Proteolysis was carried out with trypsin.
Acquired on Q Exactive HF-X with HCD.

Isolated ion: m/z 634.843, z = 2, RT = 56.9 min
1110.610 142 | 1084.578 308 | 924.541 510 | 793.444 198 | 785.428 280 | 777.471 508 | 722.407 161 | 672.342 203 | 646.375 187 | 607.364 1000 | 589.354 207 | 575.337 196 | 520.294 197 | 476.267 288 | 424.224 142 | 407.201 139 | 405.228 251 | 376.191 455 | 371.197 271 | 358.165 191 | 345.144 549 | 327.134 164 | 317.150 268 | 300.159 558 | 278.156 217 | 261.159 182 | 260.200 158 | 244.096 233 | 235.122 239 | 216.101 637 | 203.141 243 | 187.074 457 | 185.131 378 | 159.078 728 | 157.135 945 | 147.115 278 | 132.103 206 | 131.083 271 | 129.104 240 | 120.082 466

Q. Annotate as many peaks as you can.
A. 120.08 imm(F); 131.08 a2; 132.10 y1; 159.08 b2; 185.13 y2-H2O; 187.07 internal GE; 203.14 y2; 216.10 b3; 235.12 internal PH; 244.10 internal GGE; 317.15 a4; 327.13 b4-H2O; 345.14 b4; 405.23 internal GLPH; 476.27 internal PHGLA; 607.36 y6; 777.47 y8; 924.54 y9; 1110.61 y11

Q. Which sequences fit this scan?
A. TGGEFGLPHGLAI
Chance of being right: 99%
Runners-up: none in contention

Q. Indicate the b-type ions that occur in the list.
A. b2, b3 and b4.